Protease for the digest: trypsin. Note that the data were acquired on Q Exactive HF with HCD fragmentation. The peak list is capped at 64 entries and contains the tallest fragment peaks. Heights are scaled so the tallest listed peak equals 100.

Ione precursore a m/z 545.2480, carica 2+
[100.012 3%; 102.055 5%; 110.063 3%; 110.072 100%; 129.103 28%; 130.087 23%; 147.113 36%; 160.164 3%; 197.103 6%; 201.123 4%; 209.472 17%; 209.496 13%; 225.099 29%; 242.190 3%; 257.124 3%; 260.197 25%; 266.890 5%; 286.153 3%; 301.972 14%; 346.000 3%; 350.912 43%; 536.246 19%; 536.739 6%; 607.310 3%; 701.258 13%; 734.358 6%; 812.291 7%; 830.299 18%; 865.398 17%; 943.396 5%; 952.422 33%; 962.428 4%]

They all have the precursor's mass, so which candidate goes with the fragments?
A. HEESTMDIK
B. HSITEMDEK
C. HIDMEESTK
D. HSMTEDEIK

HSMTEDEIK (D).

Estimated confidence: almost certain
Annotated peaks: 110.072 -> imm(H) | 147.113 -> y1 | 952.422 -> y8 | 225.099 -> b2 | 129.103 -> y1-H2O | 260.197 -> y2 | 130.087 -> y1-NH3 | 536.246 -> p-H2O^2 | 830.299 -> b7 | 865.398 -> y7 | 701.258 -> b6 | 812.291 -> b7-H2O | 734.358 -> y6 | 197.103 -> a2 | 536.739 -> p-NH3^2 | 943.396 -> b8 | 102.055 -> imm(E)